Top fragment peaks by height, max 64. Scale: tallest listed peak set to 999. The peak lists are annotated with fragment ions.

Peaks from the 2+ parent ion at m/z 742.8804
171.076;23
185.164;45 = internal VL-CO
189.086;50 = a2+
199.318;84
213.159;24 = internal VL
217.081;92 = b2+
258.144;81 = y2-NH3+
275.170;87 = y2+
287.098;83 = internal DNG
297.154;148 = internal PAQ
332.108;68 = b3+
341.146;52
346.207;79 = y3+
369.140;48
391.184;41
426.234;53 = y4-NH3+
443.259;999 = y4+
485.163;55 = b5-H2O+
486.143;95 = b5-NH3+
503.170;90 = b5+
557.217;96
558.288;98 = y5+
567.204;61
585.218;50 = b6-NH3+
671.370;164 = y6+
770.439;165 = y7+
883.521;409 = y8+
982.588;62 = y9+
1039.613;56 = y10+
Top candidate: TDDNGVLVLDPAQK
Confidence: firm, 99%
Other possibilities: -
Modifications: none
Calculated mass: 1483.7518 Da
Precursor mass error: -3.8 ppm
Matched intensity: 88%
Protein: Cell surface glycoprotein MUC18 (MCAM, E1BHQ9)
Position in protein: 298-311
Residues whose order the peaks leave open: T1-D2, Q13-K14

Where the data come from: The material is from Bos taurus. Sample conditions: strain: TBL20 (BL20 infected with Theileria annulata Hissar); material: extracellular vesicles from culture supernatant; treatment: Theileria annulata infection; time: 12 hours conditioning; medium: RPMI with 20% EV-depleted fetal calf serum; extract: ultracentrifugation EV pellet, tryptic digest. For digestion, trypsin was used. MS used: Q Exactive.